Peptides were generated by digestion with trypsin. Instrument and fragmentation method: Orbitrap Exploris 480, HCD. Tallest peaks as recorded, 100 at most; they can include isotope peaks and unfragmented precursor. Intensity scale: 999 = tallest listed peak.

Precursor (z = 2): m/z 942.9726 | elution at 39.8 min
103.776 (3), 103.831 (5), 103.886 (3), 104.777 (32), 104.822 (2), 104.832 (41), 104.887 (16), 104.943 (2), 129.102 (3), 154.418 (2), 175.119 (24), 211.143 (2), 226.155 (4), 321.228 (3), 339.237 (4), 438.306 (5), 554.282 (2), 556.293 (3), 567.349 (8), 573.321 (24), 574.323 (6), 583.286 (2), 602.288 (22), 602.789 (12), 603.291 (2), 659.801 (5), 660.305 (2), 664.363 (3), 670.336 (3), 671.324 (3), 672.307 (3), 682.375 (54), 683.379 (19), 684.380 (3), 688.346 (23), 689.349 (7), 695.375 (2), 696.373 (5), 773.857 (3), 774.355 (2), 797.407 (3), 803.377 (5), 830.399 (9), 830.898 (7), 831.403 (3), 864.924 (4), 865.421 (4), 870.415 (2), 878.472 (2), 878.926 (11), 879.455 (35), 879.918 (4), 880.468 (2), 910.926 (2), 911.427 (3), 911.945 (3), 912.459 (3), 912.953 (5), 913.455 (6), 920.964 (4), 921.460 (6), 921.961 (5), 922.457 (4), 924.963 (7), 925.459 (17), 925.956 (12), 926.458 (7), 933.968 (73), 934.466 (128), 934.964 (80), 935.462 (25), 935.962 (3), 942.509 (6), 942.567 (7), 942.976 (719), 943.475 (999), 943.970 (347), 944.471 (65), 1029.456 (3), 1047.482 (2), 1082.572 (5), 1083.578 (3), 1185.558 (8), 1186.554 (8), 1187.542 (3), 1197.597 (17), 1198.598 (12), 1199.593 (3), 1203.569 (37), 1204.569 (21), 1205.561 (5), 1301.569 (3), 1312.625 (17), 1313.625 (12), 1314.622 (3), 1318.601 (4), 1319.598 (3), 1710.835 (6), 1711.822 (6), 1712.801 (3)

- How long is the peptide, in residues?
  It contains 16 residues.

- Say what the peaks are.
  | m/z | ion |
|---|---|
| 175.12 | y1 +R |
| 573.32 | y4 +QNR |
| 688.35 | y5 +D |
| 803.38 | y6 +D |
| 1203.57 | y10 |
| 602.29 | y10++ |
| 1318.60 | y11 +D |
| 659.80 | y11++ |
| 773.86 | y13++ +VE |
| 830.40 | y14++ +I |
| 878.93 | y15++ +P |
| 226.16 | b2 +KP |
| 339.24 | b3 +I |
| 438.31 | b4 +V |
| 567.35 | b5 +E |
| 682.38 | b6 +D |
| 1082.57 | b10 |
| 1197.60 | b11 +D |
| 1312.63 | b12 +D |
| 1710.84 | b15 +QNR |
| 556.29 | y4-NH3 |
| 670.34 | y5-H2O |
| 671.32 | y5-NH3 |
| 1185.56 | y10-H2O |
| 1301.57 | y11-NH3 |
| 870.42 | y15-NH3++ |
| 321.23 | b3-H2O |
| 664.36 | b6-H2O |
| 933.97 | p-H2O++ |
| 934.47 | p-NH3++ |
| 942.98 | p++ |
| 211.14 | internal PI |
| 554.28 | internal PIVED |
| 574.32 | y4 isotope |
| 602.79 | y10++ isotope |
| 603.29 | y10++ 2nd isotope |
| 660.31 | y11++ isotope |
| 683.38 | b6 isotope |
| 684.38 | b6 2nd isotope |
| 689.35 | y5 isotope |
| 774.36 | y13++ isotope |
| 830.90 | y14++ isotope |
| 831.40 | y14++ 2nd isotope |
| 934.96 | p-NH3++ isotope |
| 935.46 | p-NH3++ 2nd isotope |
| 935.96 | p-NH3++ 3rd isotope |
| 943.48 | p++ isotope |
| 943.97 | p++ 2nd isotope |
| 944.47 | p++ 3rd isotope |
| 1083.58 | b10 isotope |
| 1186.55 | y10-H2O isotope |
| 1198.60 | b11 isotope |
| 1199.59 | b11 2nd isotope |
| 1204.57 | y10 isotope |
| 1313.63 | b12 isotope |
| 1314.62 | b12 2nd isotope |
| 1319.60 | y11 isotope |

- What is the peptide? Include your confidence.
  #1 KPIVEDGTLEDDQNRR (prob. 99%)

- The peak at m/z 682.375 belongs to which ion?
  m/z 682.375 = b6; the first 6 residues (KPIVED), charge 1+.

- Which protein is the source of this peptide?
  tRNA nucleotidyltransferase (BT_1975, Q8A6B0, Bacteroides thetaiotaomicron), residues 135 to 150; the same sequence is also encoded elsewhere (other genes: 19).

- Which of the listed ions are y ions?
  y1, y4, y5, y6, y10, y11, y13, y14 and y15.